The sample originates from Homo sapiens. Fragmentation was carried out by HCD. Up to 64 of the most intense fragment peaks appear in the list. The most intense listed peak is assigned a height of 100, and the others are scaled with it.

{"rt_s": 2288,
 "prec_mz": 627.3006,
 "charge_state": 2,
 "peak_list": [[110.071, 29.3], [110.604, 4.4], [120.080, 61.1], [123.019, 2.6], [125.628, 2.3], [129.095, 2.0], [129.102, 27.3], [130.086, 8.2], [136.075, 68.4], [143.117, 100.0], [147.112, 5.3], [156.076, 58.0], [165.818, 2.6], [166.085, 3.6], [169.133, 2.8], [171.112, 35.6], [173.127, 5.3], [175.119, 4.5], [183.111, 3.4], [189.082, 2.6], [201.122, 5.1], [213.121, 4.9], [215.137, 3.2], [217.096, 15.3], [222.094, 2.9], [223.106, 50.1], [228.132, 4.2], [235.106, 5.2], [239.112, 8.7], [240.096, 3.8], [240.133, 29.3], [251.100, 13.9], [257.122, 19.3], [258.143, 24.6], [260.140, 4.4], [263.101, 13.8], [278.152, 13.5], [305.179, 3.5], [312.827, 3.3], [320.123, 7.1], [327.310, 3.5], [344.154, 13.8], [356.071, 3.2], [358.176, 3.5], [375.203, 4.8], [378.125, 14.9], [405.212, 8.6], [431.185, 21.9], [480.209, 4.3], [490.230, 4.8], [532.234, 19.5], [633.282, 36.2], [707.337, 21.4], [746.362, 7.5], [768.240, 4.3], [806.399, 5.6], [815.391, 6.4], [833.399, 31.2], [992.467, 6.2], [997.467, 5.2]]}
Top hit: GLSYSLTTSSTH (prob. 99%)
Modifications: none
Calculated monoisotopic mass: 1252.5935 Da
Mass error: -5.5 ppm
Precursor neutral mass: 1252.587 Da
Order taken from the database: G1-L2
Peaks accounted for: 143.117 is a2, 136.075 is imm(Y), 156.076 is y1, 223.106 is int. SY-CO, 633.282 is y6, 171.112 is b2, 833.399 is y8, 240.133 is b3-H2O, 110.071 is imm(H), 258.143 is b3, 431.185 is y4, 532.234 is y5, 257.122 is y2, 251.100 is int. SY, 344.154 is y3, 239.112 is y2-H2O, 746.362 is y7, 815.391 is y8-H2O, 173.127 is int. LS-CO, 997.467 is b10, 201.122 is int. LS, 490.230 is b5-H2O, 183.111 is int. LS-H2O, 215.137 is int. LT